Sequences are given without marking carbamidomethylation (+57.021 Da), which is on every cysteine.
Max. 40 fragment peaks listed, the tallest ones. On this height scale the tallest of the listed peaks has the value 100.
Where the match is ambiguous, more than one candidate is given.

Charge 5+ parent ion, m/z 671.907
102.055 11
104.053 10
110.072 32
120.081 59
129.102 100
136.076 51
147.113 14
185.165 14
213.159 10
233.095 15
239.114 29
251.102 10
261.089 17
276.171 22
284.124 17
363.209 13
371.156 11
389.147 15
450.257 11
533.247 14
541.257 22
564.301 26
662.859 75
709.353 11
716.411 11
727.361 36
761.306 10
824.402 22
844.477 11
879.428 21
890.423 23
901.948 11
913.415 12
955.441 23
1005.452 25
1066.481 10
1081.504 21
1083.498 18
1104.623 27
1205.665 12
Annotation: {"y1": 147.113, "y4": 450.257, "y5": 564.301, "y6": 727.361, "y7": 890.423, "y8": 1005.452, "y15^2": 879.428, "y19^2": 1066.481, "b2": 276.171, "y1-H2O": 129.102, "y6-H2O": 709.353, "int(PGE)": 284.124, "int(PGES)": 371.156, "immonium E": 102.055, "immonium H": 110.072, "immonium F": 120.081, "immonium Y": 136.076}
Match: FKPGESFGGETSN(deam)SGDPHKGFSVDYYNTTTK [fairly confident, 90%]
Elemental formula: C148H211N37O53
Theoretical neutral mass: 3354.4953 Da
Share of listed intensity explained: 53%
Cleavages seen: 9 of 30
Protein match: A-kinase anchor protein 3 (AKAP3, O75969)
Position in protein: 61-91
Taxon: Homo sapiens
Observed mass: 3354.499 Da
Order not fixed by the main ion series: F1-K2, P3-S12, N13-D16, P17-V23

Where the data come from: Origin (species): Homo sapiens. Sample details: material: ejaculated spermatozoa. Digested with trypsin. The method of fragmentation was HCD.